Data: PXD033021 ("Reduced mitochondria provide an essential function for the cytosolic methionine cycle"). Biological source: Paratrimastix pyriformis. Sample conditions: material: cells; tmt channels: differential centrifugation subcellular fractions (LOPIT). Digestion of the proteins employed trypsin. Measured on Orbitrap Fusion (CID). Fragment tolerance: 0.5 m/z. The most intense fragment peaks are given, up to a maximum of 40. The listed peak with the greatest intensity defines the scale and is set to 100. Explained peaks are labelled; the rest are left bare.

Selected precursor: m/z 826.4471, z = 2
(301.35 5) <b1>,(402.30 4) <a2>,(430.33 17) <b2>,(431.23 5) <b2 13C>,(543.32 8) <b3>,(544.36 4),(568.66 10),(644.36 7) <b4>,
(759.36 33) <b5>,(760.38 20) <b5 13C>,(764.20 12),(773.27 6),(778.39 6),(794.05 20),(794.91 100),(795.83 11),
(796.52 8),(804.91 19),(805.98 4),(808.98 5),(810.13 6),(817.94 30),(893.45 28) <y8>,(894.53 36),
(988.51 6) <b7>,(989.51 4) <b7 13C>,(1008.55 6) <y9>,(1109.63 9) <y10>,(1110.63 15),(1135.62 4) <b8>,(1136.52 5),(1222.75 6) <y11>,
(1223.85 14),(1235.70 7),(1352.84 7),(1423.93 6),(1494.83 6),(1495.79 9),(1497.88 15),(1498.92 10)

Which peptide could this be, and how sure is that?
[+229.1629]-AEITDTQFVAATR (99%)

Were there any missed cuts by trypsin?
No missed cleavages.